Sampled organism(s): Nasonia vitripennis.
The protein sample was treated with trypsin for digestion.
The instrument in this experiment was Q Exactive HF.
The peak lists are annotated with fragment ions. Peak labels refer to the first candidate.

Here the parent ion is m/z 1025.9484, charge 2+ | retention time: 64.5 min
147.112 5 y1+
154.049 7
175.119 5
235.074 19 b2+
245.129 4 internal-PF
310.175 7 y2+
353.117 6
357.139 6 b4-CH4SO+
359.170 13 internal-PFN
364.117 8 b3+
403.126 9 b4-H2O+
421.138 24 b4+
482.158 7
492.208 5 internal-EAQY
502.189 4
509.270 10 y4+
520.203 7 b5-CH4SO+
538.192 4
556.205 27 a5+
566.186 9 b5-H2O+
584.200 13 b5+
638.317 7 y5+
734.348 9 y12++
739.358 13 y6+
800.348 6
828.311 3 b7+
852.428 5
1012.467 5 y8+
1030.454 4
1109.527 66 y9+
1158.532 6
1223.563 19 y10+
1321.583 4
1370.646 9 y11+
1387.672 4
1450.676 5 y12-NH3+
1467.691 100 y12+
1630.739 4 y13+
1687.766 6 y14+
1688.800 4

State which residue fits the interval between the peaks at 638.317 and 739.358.
The distance between the peaks is 101.041, which fits the residue mass of threonine (T), 101.048.

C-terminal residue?
K, that is, lysine.

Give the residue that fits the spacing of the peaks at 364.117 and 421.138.
Gap: 57.021 | Match: glycine (G) | Residue mass: 57.021

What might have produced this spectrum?
SM[+15.9949]EGYPFNPC[+57.0215]LTEAQYK 99%

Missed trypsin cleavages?
No missed cleavages.